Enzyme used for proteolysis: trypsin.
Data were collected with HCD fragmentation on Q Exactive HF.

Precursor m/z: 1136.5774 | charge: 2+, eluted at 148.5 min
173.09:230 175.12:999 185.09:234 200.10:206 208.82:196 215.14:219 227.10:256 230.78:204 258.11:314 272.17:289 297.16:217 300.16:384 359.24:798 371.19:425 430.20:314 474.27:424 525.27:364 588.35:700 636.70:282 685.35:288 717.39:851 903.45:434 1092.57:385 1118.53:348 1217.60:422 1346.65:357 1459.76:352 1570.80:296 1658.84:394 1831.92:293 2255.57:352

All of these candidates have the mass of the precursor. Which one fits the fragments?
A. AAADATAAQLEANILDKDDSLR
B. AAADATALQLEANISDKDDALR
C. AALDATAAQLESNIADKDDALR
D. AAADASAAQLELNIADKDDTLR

AALDATAAQLESNIADKDDALR, option C.

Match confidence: 99%
Fragment annotation: 173.09 (int. AT); 175.12 (y1); 200.10 (int. AQ); 300.16 (int. ALD); 359.24 (y3); 371.19 (b4); 430.20 (int. ADKD); 474.27 (y4); 525.27 (b6-H2O); 685.35 (b8); 717.39 (y6); 903.45 (y8); 1217.60 (y11); 1346.65 (y12); 1459.76 (y13); 1570.80 (y14-NH3); 1658.84 (y15)